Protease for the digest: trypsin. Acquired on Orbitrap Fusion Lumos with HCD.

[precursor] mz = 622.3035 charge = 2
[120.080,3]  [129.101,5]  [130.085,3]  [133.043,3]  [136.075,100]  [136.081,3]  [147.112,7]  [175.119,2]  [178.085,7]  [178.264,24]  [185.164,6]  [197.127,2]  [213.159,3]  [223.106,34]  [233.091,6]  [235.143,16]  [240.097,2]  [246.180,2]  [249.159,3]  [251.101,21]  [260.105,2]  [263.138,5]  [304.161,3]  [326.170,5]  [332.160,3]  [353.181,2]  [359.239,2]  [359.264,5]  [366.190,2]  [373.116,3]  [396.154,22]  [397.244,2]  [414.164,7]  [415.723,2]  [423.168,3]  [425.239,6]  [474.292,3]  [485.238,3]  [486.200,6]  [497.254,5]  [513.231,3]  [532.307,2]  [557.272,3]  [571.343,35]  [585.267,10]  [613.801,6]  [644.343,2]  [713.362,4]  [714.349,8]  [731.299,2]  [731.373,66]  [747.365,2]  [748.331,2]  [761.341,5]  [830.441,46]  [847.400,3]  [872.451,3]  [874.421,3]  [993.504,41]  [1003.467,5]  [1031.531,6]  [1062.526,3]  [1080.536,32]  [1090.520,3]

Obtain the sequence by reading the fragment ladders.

A neutral mass of 1242.592 Da follows from the precursor at m/z 622.3035 with charge 2+.

Reading from the C-terminal end, the y series starts at water plus a proton (19.018):
y1 147.112: +128.094 = K
y2 246.180: +99.068 = V
y3 359.264: +113.084 = L/I
y4 474.292: +115.028 = D
y5 571.343: +97.051 = P
y6 731.373: +160.030 = C(+57.02)
y7 830.441: +99.068 = V
y8 993.504: +163.063 = Y
y9 1080.536: +87.032 = S
Last y -> MH+ (whole peptide): 163.06 = Y

b-ion series, N-terminus onward, starting at 1.007 (a proton):
b2 251.101: +250.094 = maybe S + Y; order not shown
b3 414.164: +163.063 = Y
b4 513.231: +99.067 = V

The matched peptide is YSYVC[+57.0215]PDLVK, calculated mass 1242.595 Da. The mass differences alone cannot distinguish L from I.

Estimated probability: 0.99
Interpreted peaks: 129.101: y1-H2O | 130.085: y1-NH3 | 133.043: C(cam) immonium | 136.075: Y immonium | 147.112: y1 | 185.164: internal LV-CO | 213.159: internal LV | 223.106: a2 | 233.091: b2-H2O | 235.143: internal YV-CO | 246.180: y2 | 251.101: b2 | 260.105: internal VC[+57.0215] | 263.138: internal YV | 326.170: internal PDL | 359.264: y3 | 366.190: y6²⁺ | 373.116: internal C[+57.0215]PD | 396.154: b3-H2O | 414.164: b3 | 415.723: y7²⁺ | 423.168: internal YVC[+57.0215] | 425.239: internal PDLV | 474.292: y4 | 485.238: a4 | 486.200: internal C[+57.0215]PDL | 497.254: y8²⁺ | 513.231: b4 | 571.343: y5 | 713.362: y6-H2O | 714.349: y6-NH3 | 731.373: y6 | 830.441: y7 | 993.504: y8 | 1062.526: y9-H2O | 1080.536: y9